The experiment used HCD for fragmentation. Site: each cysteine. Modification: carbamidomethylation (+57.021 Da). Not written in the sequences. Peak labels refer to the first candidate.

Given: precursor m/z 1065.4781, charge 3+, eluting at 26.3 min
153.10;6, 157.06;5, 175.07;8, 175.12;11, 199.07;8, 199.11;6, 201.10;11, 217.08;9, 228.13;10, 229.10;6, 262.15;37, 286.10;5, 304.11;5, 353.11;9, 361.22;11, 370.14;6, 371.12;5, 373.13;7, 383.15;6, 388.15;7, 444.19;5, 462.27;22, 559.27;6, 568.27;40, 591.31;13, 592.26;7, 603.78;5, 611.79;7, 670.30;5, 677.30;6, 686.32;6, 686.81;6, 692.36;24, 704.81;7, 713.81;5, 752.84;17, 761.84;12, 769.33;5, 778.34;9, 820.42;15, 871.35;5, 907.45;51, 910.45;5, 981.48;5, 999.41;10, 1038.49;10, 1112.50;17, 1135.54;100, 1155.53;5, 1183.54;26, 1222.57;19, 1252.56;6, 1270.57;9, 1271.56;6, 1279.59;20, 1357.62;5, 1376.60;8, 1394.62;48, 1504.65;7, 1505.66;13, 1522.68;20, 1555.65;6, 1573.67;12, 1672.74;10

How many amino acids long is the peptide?
Number of residues: 30.

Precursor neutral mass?
It comes to 3193.412 Da, via (m/z − 1.00728) × 3.

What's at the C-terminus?
Residue: arginine (R).

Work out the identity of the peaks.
{"175.12": "y1", "262.15": "y2", "361.22": "y3", "462.27": "y4", "591.31": "y5", "692.36": "y6", "820.42": "y7", "907.45": "y8", "1038.49": "y9", "1135.54": "y10", "568.27": "y10++", "1222.57": "y11", "611.79": "y11++", "1279.59": "y12", "1394.62": "y13", "1522.68": "y14", "761.84": "y14++", "871.35": "b8", "999.41": "b9", "1112.50": "b10", "1183.54": "b11", "1270.57": "b12", "1573.67": "b15", "1672.74": "b16", "559.27": "y10-H2O++", "1376.60": "y13-H2O", "1505.66": "y14-NH3", "752.84": "y14-H2O++", "383.15": "b4-H2O", "1252.56": "b12-H2O", "670.30": "b13-H2O++", "713.81": "b14-H2O++", "1555.65": "b15-H2O", "778.34": "b15-H2O++", "175.07": "a2", "199.07": "int(SE-H2O)", "199.11": "int(PT)", "201.10": "int(PM-CO)", "217.08": "int(SE)", "228.13": "int(VQ)", "229.10": "int(PM)", "286.10": "int(SSE-H2O)", "304.11": "int(SSE)", "388.15": "int(QN[+0.9840]GS)", "444.19": "int(PMSQ)"}

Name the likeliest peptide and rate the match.
DSPTFGEHQLASSSEVQN[+0.9840]GSPMSQTETVSR
Estimated confidence: 0.98

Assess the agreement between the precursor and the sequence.
Since the calculated m/z is 1065.4775, the error works out to +0.6 ppm.

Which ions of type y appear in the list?
y1, y2, y3, y4, y5, y6, y7, y8, y9, y10, y11, y12, y13 and y14.